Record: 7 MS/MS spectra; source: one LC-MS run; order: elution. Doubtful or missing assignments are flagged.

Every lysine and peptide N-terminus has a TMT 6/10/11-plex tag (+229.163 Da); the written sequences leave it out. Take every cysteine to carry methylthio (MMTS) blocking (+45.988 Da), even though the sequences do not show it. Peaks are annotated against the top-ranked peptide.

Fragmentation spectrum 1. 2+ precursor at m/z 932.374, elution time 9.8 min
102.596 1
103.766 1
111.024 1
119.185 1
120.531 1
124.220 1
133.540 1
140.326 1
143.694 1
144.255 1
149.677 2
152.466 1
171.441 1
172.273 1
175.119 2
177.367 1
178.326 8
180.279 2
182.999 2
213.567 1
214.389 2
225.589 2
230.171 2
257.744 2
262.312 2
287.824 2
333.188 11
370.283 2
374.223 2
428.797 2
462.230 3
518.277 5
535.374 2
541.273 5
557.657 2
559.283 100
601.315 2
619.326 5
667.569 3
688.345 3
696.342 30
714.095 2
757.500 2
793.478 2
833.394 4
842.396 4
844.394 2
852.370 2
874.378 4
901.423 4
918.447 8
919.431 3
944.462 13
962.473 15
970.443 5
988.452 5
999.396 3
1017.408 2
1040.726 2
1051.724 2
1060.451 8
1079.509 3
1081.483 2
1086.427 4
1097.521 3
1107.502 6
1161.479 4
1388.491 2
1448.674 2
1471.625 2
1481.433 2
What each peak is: y1 +R at 175.119 | y3 +GT at 333.188 | y4 +E at 462.230 | y5 +P at 559.283 | y6 +H at 696.342 | b2 +GS at 374.223 | b4 +GS at 518.277 | b5 +T at 619.326 | b9 at 1017.408 | y5-H2O at 541.273 | b5-H2O at 601.315 | b6-H3PO4 at 688.345 | b9-H3PO4 at 919.431 | b9-H2O at 999.396 | cleaved tag at 230.171
Interpretation: GSGSTS(ph)SSGCHPEGTR isolated at M+2 (about even); alternatively GSGSTSS(ph)SGCHPEGTR isolated at M+2 (less likely); alternatively GSGSTSSS(ph)GCHPEGTR isolated at M+2 (less likely)

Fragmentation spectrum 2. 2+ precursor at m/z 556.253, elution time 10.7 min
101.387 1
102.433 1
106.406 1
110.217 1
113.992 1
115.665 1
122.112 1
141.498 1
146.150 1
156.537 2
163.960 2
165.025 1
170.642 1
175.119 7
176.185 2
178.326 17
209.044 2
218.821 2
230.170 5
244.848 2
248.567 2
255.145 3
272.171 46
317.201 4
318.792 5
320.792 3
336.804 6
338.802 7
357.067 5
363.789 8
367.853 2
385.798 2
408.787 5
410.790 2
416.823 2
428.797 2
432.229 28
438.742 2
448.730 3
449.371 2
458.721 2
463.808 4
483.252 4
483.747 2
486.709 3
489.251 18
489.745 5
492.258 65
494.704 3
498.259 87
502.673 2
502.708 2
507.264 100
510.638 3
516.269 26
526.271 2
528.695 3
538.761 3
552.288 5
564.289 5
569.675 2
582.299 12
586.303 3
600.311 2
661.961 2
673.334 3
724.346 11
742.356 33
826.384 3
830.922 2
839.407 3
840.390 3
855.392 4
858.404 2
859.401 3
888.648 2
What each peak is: y1 +R at 175.119 | y2 +P at 272.171 | b1 +S at 317.201 | b2 +D at 432.229 | b3 +G at 489.251 | b4 +P at 586.303 | b5 +S at 673.334 | y2-NH3 at 255.145 | y6-H3PO4 at 582.299 | b6-H3PO4 at 742.356 | b7-H3PO4 at 839.407 | p-H3PO4^2 at 507.264 | cleaved tag at 230.170
Interpretation: SDGPSS(ph)PR (almost certain)

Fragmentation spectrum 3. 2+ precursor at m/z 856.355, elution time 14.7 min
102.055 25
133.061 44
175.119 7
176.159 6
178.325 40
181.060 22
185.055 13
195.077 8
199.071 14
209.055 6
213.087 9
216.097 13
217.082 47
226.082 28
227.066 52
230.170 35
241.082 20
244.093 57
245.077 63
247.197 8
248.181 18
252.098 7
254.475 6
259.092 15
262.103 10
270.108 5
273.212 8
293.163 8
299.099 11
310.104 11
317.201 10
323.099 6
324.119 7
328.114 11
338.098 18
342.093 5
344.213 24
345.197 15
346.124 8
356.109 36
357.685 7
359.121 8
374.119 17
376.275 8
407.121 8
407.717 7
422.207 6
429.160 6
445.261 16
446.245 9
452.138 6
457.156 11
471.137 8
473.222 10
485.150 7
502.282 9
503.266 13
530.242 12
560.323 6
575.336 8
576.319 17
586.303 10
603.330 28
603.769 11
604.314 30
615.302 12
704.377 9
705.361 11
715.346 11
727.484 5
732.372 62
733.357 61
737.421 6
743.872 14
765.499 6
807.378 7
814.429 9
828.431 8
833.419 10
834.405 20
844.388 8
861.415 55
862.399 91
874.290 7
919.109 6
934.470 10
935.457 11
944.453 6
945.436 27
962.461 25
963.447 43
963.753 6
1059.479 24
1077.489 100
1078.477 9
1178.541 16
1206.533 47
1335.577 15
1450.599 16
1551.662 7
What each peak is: y1 +N at 133.061 | y2 +E at 262.103 | b1 +N(deam) at 345.197 | b2 +T at 446.245 | b3 +G at 503.266 | b4 +T at 604.314 | b5 +E at 733.357 | b6 +E at 862.399 | b7 +T at 963.447 | b8 +N at 1077.489 | b9 +E at 1206.533 | b10 +E at 1335.577 | b11 +D at 1450.599 | y2-H2O at 244.093 | y2-NH3 at 245.077 | y3-H2O at 359.121 | b4-H2O at 586.303 | b5-H2O at 715.346 | b6-H2O at 844.388 | b7-H2O at 945.436 | b8-H2O at 1059.479 | a1 at 317.201 | a4 at 576.319 | a5 at 705.361 | a6 at 834.405 | a7 at 935.457 | a9 at 1178.541 | EED-H2O internal at 356.109 | EED internal at 374.119 | Imm-E at 102.055 | cleaved tag at 230.170
Interpretation: N(deam)TGTEETNEEDEN (more likely than not); alternatively NTGTEETN(deam)EEDEN (less likely)

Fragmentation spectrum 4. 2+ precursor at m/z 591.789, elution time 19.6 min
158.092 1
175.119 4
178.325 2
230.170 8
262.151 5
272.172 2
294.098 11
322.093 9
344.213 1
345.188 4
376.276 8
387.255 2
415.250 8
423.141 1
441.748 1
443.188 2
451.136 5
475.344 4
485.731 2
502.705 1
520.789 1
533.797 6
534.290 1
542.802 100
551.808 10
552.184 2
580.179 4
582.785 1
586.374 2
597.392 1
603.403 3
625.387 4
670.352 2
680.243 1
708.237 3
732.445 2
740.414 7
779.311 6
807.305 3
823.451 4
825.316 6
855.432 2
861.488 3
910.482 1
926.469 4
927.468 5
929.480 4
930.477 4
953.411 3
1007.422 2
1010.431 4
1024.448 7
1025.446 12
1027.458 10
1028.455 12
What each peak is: y1 +R at 175.119 | y2 +S at 262.151 | b2 +GG at 344.213 | b3 +A at 415.250 | b5 +PL at 625.387 | b6 +D at 740.414 | y1-NH3 at 158.092 | y3-H3PO4 at 345.188 | y6-H3PO4 at 670.352 | b7-H3PO4 at 823.451 | b8-H3PO4 at 910.482 | a3 at 387.255 | a5 at 597.392 | p-H3PO4^2 at 542.802 | p-H2O^2 at 582.785 | cleaved tag at 230.170
Interpretation: GGAPLDT(ph)SR (highly likely)

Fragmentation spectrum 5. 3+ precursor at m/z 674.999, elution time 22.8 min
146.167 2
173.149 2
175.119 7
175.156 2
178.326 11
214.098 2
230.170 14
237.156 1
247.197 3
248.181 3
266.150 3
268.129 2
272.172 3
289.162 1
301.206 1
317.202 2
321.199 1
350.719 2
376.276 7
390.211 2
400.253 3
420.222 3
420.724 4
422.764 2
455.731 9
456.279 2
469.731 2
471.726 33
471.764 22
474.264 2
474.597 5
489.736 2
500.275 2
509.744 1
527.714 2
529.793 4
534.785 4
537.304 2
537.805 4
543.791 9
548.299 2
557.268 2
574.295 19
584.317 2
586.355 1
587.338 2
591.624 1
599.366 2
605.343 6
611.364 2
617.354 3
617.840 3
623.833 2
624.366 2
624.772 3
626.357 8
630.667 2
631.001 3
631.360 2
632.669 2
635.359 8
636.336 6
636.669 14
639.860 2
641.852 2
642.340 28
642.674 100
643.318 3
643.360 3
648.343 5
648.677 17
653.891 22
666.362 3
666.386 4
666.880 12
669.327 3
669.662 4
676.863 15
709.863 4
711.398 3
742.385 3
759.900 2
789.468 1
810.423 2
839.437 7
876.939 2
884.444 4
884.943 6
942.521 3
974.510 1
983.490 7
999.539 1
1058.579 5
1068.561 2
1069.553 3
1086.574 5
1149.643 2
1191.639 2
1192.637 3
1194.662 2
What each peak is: y1 +R at 175.119 | y2 +N at 289.162 | y3 +T at 390.211 | y5 +PS at 574.295 | b1 +S at 317.202 | b2^2 +R at 237.156 | b4^2 +PA at 321.199 | b7 +SVD at 942.521 | b7^2 at 471.764 | b8 +G at 999.539 | b8^2 at 500.275 | b9 +S at 1086.574 | b9^2 at 543.791 | b11^2 +PV at 641.852 | y5-NH3 at 557.268 | y6-H3PO4 at 643.318 | y7-H3PO4 at 742.385 | y8-H3PO4 at 839.437 | y8-H3PO4^2 at 420.222 | y10-H3PO4 at 983.490 | b2-NH3 at 456.279 | b4-NH3 at 624.366 | b5-NH3 at 711.398 | b9-H2O at 1068.561 | b9-NH3 at 1069.553 | b9-H2O^2 at 534.785 | a9 at 1058.579 | p-H3PO4^3 at 642.340 | p-NH3^3 at 669.327 | cleaved tag at 230.170 | p-NH3^3 13C at 669.662
Interpretation: SRPASVDGSPVS(ph)PSTNR (almost certain)

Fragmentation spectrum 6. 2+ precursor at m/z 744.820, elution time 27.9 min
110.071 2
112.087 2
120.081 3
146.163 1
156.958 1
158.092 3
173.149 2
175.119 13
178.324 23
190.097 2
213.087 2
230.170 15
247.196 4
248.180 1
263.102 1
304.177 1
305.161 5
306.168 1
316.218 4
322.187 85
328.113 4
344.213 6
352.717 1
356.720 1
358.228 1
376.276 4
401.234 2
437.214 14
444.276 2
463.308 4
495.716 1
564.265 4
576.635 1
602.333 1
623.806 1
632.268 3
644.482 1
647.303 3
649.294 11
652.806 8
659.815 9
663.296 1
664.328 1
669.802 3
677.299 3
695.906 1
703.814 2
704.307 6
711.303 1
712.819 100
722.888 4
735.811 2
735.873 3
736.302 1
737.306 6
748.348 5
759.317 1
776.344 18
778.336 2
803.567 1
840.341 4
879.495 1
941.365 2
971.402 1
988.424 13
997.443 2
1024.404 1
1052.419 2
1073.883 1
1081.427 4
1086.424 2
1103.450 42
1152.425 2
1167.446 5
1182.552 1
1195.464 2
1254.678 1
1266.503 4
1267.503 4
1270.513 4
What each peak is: y1 +R at 175.119 | y2 +F at 322.187 | y3 +D at 437.214 | y5 +PD at 649.294 | y6 +E at 778.336 | b1 +N at 344.213 | b2 +G at 401.234 | b3 +M(diox) at 564.265 | b4 +M(ox) at 711.303 | b5 +E at 840.341 | b7 +PD at 1052.419 | b8 +D at 1167.446 | y1-NH3 at 158.092 | y2-H2O at 304.177 | y2-NH3 at 305.161 | y5-NH3 at 632.268 | y8-CH4SO at 1024.404 | y9-CH4SO at 1081.427 | b4-CH4SO at 647.303 | b5-CH4SO at 776.344 | b7-CH4SO at 988.424 | b8-CH4SO at 1103.450 | a1 at 316.218 | p-CH4SO^2 at 712.819 | p-H2O^2 at 735.811 | p-NH3^2 at 736.302 | PDD internal at 328.113 | Imm-R-NH3 at 112.087 | Imm-F at 120.081 | cleaved tag at 230.170
Interpretation: NGM(diox)M(ox)EPDDFR (highly likely)

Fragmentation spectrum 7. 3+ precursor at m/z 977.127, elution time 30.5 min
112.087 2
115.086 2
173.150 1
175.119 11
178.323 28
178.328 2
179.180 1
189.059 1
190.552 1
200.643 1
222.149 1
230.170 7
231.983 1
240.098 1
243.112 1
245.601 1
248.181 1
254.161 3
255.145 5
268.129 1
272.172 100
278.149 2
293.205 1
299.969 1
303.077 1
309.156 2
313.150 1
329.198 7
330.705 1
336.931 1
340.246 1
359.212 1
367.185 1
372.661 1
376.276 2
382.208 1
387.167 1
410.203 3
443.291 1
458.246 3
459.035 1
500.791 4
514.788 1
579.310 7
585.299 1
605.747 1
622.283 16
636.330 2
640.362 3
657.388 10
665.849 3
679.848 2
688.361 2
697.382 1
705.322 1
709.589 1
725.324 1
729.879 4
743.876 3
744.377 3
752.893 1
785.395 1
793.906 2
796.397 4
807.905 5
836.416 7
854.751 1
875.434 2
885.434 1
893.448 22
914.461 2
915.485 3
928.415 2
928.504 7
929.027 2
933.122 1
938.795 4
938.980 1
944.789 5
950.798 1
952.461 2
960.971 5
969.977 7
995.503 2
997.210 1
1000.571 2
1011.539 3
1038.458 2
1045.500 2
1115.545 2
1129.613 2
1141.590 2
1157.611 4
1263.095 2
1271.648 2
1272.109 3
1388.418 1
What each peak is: y1 +R at 175.119 | y2 +P at 272.172 | y5 +TPD at 585.299 | y7 +PN at 796.397 | y8 +P at 893.448 | b2 +GR at 443.291 | b2^2 at 222.149 | b4 +VD at 657.388 | b4^2 at 329.198 | b7 +GSN at 915.485 | b7^2 at 458.246 | b8^2 +L at 514.788 | b9 +E at 1157.611 | b9^2 at 579.310 | b11 +GG at 1271.648 | b11^2 at 636.330 | b12^2 +S at 679.848 | b13^2 +Q at 743.876 | b14^2 +Q at 807.905 | b15^2 +G at 836.416 | y2-H2O at 254.161 | y2-NH3 at 255.145 | y8-H2O at 875.434 | b4-NH3 at 640.362 | b5-NH3 at 697.382 | b8-NH3 at 1011.539 | b18-H3PO4^2 at 969.977 | b23-H2O^2 at 1263.095 | a9 at 1129.613 | PPN internal at 309.156 | PNT internal at 313.150 | PPNT internal at 410.203 | PPNTPD internal at 622.283 | Imm-R-NH3 at 112.087 | cleaved tag at 230.170 | b13^2 13C at 744.377
Interpretation: GRVDGSNLEGGSQQGPST(ph)PPNTPDPR (more likely than not); alternatively GRVDGSNLEGGSQQGPS(ph)TPPNTPDPR (less likely)

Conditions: Sample source (organism): Mus musculus. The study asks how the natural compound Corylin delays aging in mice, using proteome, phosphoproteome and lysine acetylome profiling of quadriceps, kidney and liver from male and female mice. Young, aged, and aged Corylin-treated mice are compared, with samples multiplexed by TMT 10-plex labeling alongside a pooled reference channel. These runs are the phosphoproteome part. Experimental condition: strain: C57BL/6J; material: quadriceps muscle; extract: TiO2 phosphopeptide enrichment (acetyl-lysine flow-through); sex: male; mixed groups: young, aged, aged + Corylin, pooled reference. The protease here was trypsin. Source instrument: Orbitrap Fusion Lumos.